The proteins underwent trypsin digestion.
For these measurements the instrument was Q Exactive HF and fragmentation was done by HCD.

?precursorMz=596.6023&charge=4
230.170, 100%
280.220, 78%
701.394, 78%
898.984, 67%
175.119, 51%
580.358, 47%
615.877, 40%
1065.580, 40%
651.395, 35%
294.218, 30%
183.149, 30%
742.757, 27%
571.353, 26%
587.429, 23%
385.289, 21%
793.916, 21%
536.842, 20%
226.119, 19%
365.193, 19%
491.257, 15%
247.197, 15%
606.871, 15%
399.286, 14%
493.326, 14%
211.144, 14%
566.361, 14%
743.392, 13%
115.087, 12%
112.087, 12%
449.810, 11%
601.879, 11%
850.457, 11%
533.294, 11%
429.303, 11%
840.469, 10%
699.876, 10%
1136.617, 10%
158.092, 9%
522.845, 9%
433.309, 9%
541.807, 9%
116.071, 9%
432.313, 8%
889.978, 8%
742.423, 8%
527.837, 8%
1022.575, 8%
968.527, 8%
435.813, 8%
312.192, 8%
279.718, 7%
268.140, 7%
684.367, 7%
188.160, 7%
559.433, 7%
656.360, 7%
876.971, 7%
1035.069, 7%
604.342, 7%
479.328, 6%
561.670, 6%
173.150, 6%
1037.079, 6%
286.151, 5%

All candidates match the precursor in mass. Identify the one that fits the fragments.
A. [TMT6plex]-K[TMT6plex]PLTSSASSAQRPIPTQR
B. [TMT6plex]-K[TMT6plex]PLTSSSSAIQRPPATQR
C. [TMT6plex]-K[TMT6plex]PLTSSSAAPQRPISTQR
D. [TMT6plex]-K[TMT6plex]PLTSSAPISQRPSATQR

[TMT6plex]-K[TMT6plex]PLTSSSAAPQRPISTQR (C).

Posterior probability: 99%
Interpreted peaks: R-NH3 immonium at 112.087 | y1-NH3+ at 158.092 | y1+ at 175.119 | PL-CO internal at 183.149 | PL internal at 211.144 | PQ internal at 226.119 | whole tag at 230.170 | y2-NH3+ at 286.151 | b1++ at 294.218 | PLT internal at 312.192 | b3++ at 399.286 | b4++ at 449.810 | y4+ at 491.257 | b5++ at 493.326 | b6-H2O++ at 527.837 | y9-NH3++ at 533.294 | b6++ at 536.842 | y9++ at 541.807 | a1+ at 559.433 | b12+++ at 561.670 | b7-H2O++ at 571.353 | b7++ at 580.358 | b1+ at 587.429 | y5+ at 604.342 | b8-H2O++ at 606.871 | b8++ at 615.877 | b9++ at 651.395 | y12++ at 656.360 | y6-NH3+ at 684.367 | y13++ at 699.876 | y6+ at 701.394 | y14++ at 743.392 | y15++ at 793.916 | y7-NH3+ at 840.469 | y16++ at 850.457 | y17-H2O++ at 889.978 | y17++ at 898.984 | y8-NH3+ at 968.527 | y9-NH3+ at 1065.580 | y10-NH3+ at 1136.617